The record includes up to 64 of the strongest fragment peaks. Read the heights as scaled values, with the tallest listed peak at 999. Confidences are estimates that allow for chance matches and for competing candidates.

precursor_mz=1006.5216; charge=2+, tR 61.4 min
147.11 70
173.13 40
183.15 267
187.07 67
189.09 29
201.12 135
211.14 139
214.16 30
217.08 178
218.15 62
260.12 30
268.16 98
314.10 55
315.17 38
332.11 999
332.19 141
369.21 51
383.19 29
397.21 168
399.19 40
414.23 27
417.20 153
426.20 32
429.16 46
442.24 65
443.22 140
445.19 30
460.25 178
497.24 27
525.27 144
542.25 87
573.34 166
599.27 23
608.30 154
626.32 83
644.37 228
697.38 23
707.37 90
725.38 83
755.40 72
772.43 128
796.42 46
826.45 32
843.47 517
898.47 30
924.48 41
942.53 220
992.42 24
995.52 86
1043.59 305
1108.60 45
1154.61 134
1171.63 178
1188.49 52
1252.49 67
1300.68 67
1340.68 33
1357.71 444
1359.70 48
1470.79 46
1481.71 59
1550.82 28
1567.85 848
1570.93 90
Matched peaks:
y(1) 147.11
y(2) 218.15
y(3) 332.19
y(4) 460.25
y(5) 573.34
y(6) 644.37
y(7) 772.43
y(8) 843.47
y(9) 942.53
y(10) 1043.59
y(11) 1171.63
y(12) 1300.68
y(13) 1357.71
y(14) 1470.79
y(15) 1567.85
b(2) 217.08
b(3) 332.11
b(4) 445.19
b(5) 542.25
y(2)-NH3 201.12
y(3)-NH3 315.17
y(4)-H2O 442.24
y(4)-NH3 443.22
y(7)-NH3 755.40
y(8)-NH3 826.45
y(11)-NH3 1154.61
y(13)-NH3 1340.68
y(15)-NH3 1550.82
b(3)-H2O 314.10
a(2) 189.09
a(4) 417.20
internal-IP-CO 183.15
internal-GE 187.07
internal-IP 211.14
internal-PLG 268.16
internal-PLGE 397.21
internal-PLGEQ 525.27
internal-PLGEQT 626.32
Candidate: TDDIPLGEQTVAQAIQNAK
P(correct): 0.99
PTMs: none | Formula: C85H142N24O32 | Theoretical neutral mass: 2011.0222 Da | Matched intensity: 84% | Cleavages seen: 17 of 18 | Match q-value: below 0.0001 | Protein match: Coatomer subunit zeta (G4V8D5) | Protein positions: 148-166 | Stretches of unproven order: T1-D2

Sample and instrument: The material is from Schistosoma mansoni. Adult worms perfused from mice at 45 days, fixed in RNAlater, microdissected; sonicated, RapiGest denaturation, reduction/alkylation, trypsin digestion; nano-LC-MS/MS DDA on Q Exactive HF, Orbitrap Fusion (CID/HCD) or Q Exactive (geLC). Protease: trypsin.